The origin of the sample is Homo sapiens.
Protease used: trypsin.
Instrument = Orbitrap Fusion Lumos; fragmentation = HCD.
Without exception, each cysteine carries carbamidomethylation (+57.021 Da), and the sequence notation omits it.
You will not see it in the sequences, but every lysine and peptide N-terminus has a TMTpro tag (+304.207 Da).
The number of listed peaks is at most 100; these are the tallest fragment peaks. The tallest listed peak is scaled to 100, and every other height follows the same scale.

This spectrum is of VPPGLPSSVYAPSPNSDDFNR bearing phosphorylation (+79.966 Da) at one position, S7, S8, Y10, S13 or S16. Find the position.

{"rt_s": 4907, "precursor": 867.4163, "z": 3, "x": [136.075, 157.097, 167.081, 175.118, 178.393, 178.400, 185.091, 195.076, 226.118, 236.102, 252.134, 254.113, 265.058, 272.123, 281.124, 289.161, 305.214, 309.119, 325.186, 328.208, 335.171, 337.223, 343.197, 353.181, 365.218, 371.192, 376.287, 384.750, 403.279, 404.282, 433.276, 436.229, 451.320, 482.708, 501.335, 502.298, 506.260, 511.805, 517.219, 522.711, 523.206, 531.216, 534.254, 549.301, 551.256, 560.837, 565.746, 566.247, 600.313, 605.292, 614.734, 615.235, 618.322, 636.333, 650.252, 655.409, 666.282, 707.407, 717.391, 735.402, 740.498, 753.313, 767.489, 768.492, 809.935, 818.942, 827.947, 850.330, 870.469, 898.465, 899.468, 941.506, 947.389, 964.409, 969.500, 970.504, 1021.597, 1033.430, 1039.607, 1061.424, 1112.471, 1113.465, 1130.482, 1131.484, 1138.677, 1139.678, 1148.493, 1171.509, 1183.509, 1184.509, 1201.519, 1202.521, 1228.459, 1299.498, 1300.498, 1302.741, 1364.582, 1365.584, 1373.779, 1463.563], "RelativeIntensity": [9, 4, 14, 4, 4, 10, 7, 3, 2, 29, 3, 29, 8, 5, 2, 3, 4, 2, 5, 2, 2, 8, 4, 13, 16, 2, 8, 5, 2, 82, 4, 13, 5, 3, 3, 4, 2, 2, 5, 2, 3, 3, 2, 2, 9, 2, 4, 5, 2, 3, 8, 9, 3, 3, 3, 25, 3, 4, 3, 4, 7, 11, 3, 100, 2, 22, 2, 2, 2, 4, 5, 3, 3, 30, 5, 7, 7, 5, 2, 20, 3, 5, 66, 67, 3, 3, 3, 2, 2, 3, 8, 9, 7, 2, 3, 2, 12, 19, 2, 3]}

The modification resides on S13; written in full, VPPGLPSSVYAPS[+79.9663]PNSDDFNR. There is a fit between y(10)(2+) at 614.734, y(11)(2+) at 650.252 and y(10) at 1228.459 and S13, and none between y(10)(2+) at 614.734, y(11)(2+) at 650.252 and y(10) at 1228.459 and Y10. The evidence from y(8)(2+) at 482.708 and y(6) at 753.313 fits S13 and not S16. Localization to S13 is in line with y(10)(2+) at 614.734, b(9) at 1138.677 and y(10) at 1228.459; localization to S8 is not.

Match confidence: very high, 99%
Ion assignments:
ion	m/z
y(1)	175.12
y(2)	289.16
y(3)	436.23
y(4)	551.26
y(5)	666.28
y(6)	753.31
y(8)	964.41
y(8)(2+)	482.71
y(10)	1228.46
y(10)(2+)	614.73
y(11)	1299.50
y(11)(2+)	650.25
b(1)	404.28
b(2)	501.34
b(4)	655.41
b(5)	768.49
b(8)	1039.61
b(9)	1138.68
y(7)-NH3	850.33
y(8)-NH3	947.39
y(9)-H3PO4	1033.43
y(9)-H3PO4(2+)	517.22
y(10)-H3PO4	1130.48
y(10)-H3PO4(2+)	565.75
y(11)-H3PO4	1201.52
y(12)-H3PO4	1364.58
b(8)-H2O	1021.60
a(1)	376.29
a(5)	740.50
internal-PS-CO	157.10
internal-PS-H2O	167.08
internal-PS	185.09
internal-PPG	252.13
internal-PSS-H2O	254.11
internal-PS[+79.9663]	265.06
internal-PSS	272.12
internal-PPGL	365.22
internal-PSSV	371.19
internal-PSSVY	534.25
internal-PPGLPS	549.30
internal-PSSVYA	605.29
imm Y	136.08
cleaved tag	305.21
y(10)-H3PO4(2+) M+1	566.25
y(10)(2+) M+1	615.24
y(10)-H3PO4 M+1	1131.48
b(9) M+1	1139.68
y(11)-H3PO4 M+1	1202.52
y(11) M+1	1300.50
y(12)-H3PO4 M+1	1365.58